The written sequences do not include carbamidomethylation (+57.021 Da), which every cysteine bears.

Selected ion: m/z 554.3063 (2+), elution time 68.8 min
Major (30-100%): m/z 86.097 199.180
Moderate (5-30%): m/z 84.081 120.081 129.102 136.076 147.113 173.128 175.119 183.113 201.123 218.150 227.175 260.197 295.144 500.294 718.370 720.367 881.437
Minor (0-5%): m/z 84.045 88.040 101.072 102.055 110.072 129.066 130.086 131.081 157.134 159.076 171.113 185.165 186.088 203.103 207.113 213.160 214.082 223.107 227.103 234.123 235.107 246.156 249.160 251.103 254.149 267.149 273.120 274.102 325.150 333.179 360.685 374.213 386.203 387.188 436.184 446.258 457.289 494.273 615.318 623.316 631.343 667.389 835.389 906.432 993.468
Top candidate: LIYSGQLDAK
Confidence in the match: 99%
Alternatives: none in contention
Modifications: none
Calculated mass: 1106.5972 Da
Mass error: +0.8 ppm
Matched intensity: 63%
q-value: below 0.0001
Peak annotations:
mz,ion
84.045,Q-NH3 immonium
84.081,K-NH3 immonium
86.097,L/I immonium
88.040,D immonium
101.072,Q immonium
129.102,y1-H2O
130.086,y1-NH3
136.076,Y immonium
147.113,y1
186.088,internal GQ
199.180,a2
201.123,y2-NH3
218.150,y2
223.107,internal YS-CO
227.175,b2
251.103,internal YS
273.120,internal SGQ
333.179,y3
386.203,internal SGQL
436.184,internal YSGQ
446.258,y4
631.343,y6
718.370,y7
881.437,y8

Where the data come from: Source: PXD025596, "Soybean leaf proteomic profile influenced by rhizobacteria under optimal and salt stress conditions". Origin (species): Glycine max. Soybean seeds were inoculated with the rhizobacteria Rhizobium sp. SL42, Hydrogenophaga sp. SL48, or both, with or without Bradyrhizobium japonicum, and grown under optimal or 150 mM NaCl conditions. Leaf proteomes were compared between inoculated and control plants to study growth promotion and salt stress responses. Experimental condition: material: leaf; setting: growth chamber, vermiculite; time: 28 days after planting. The proteins had been digested by trypsin. Spectra were acquired on Q Exactive HF.